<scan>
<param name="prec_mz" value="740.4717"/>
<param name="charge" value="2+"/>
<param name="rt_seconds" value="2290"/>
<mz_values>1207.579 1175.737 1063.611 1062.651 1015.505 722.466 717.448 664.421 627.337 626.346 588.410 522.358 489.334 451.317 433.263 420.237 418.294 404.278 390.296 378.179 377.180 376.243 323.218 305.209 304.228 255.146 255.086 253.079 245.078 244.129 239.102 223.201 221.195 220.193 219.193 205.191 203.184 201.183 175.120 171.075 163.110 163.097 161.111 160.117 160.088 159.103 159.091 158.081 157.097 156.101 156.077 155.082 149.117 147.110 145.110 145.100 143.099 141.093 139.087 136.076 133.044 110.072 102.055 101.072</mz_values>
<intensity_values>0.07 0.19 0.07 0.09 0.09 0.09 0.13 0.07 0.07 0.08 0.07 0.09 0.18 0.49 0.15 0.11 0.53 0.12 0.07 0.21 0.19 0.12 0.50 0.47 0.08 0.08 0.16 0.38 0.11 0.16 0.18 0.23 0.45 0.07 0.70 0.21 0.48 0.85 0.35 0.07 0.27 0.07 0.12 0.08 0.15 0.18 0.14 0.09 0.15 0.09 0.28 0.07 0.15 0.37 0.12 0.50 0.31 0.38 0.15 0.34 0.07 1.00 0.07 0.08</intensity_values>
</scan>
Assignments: 102.055: E immonium | 390.296: a1 | 418.294: b1 | 451.317: y1 | 489.334: b2 | 522.358: y2 | 588.410: b3 | 664.421: y4 | 717.448: b4 | 1062.651: y8
Possible peptides: {"[iTRAQ8plex]-LAVEVAAAK[iTRAQ8plex]": 0.90}
Molecular formula: C53[13C]14H118N16[15N]2O18
Calculated monoisotopic mass: 1478.9282 Da
Matched intensity: 13%
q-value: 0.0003
Source protein: Mitochondrial proton/calcium exchanger protein (C7M84_021483, A0A423S9H9)
Position in protein: 560-568
Protein's organism: Penaeus vannamei
Neutral mass: 1478.929 Da
Residues the ladder does not order: none

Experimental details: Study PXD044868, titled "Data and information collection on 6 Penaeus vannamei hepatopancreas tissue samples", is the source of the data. The sample material stems from Penaeus vannamei. Conditions of this sample: material: hepatopancreas; treatment: white spot syndrome virus infection; time: 12 h post infection. Protease used: trypsin. The mass spectrometer was Q Exactive HF.